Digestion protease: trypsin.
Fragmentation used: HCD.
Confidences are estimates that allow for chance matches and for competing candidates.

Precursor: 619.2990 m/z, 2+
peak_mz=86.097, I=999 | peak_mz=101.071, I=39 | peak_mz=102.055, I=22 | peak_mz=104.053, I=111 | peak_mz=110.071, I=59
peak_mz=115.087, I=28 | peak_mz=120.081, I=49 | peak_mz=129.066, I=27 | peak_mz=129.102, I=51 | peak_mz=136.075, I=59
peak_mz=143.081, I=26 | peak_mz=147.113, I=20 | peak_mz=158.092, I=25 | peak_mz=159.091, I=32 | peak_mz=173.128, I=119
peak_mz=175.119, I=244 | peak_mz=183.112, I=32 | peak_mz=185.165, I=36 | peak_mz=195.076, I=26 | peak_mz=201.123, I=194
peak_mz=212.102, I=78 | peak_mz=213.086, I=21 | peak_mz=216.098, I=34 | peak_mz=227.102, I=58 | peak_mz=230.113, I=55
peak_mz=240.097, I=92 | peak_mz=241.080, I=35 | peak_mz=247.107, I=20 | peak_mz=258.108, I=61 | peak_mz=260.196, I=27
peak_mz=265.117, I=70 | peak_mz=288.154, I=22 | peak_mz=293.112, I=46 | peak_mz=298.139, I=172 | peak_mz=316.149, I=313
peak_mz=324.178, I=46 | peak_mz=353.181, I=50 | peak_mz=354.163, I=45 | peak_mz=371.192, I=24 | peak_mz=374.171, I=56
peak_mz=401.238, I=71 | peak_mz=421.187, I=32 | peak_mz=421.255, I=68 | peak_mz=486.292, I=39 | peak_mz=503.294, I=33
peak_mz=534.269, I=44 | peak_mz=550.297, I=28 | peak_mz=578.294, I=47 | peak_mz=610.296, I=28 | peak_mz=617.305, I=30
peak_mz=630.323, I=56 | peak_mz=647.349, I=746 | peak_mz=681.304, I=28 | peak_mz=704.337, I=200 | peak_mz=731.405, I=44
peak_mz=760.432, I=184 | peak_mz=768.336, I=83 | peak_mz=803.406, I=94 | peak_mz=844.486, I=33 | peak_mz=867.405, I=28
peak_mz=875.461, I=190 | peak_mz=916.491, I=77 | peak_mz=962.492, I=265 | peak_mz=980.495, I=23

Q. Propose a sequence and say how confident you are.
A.
- QELVSM(+15.99)LMDR 99%

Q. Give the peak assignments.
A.
immonium L/I: 86.097
a1: 101.071
immonium E: 102.055
immonium M: 104.053
y1-NH3: 158.092
y1: 175.119
a2: 230.113
b2-H2O: 240.097
b2-NH3: 241.080
b2: 258.108
b3-H2O: 353.181
b3-NH3: 354.163
b3: 371.192
y3: 421.187
y4: 534.269
precursor-H2O²⁺: 610.296
y5-CH4SO: 617.305
y5: 681.304
y6-CH4SO: 704.337
y6: 768.336
y7-CH4SO: 803.406
y7: 867.405
y8-CH4SO: 916.491
y8: 980.495

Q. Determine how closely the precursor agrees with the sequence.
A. Calculation gives m/z 619.2994, hence an error of -0.6 ppm.

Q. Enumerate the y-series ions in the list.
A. y1, y3, y4, y5, y6, y7 and y8.

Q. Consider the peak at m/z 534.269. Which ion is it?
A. The ion y4 accounts for m/z 534.269: the last 4 residues (LMDR), charge 1+.